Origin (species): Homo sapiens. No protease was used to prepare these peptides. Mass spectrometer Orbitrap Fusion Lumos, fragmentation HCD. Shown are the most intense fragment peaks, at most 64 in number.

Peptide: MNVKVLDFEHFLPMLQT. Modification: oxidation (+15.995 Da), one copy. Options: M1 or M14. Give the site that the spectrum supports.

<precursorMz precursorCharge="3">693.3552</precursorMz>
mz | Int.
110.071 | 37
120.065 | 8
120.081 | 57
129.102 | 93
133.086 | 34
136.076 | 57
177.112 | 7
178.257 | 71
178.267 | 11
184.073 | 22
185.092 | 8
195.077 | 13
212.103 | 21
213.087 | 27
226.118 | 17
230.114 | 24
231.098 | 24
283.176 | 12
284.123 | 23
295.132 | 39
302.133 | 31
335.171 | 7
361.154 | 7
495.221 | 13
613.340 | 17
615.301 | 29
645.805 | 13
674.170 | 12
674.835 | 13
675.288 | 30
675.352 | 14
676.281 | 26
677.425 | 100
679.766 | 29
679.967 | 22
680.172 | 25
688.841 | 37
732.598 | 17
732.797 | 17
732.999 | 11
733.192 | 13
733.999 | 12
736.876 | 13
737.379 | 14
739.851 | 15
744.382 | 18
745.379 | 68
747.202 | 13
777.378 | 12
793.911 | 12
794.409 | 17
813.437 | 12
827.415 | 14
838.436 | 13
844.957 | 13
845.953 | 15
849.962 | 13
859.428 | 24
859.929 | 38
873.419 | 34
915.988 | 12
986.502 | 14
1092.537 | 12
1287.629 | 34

The answer is M1, corresponding to M[+15.9949]NVKVLDFEHFLPMLQT. The ion evidence from b10(2+) at 615.301, b11(2+) at 688.841 and b12(2+) at 745.379 matches a modified M1 and not a modification on M14.

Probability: 0.99
Peak identities: imm(H) (110.07), y1 (120.07), imm(F) (120.08), y2-H2O (230.11), y2-NH3 (231.10), b3 (361.15), b10(2+) (615.30), b11(2+) (688.84), b12(2+) (745.38), b13(2+) (793.91), b13(2+)+i (794.41), b14(2+) (859.43), b14(2+)+i (859.93), b9 (1092.54)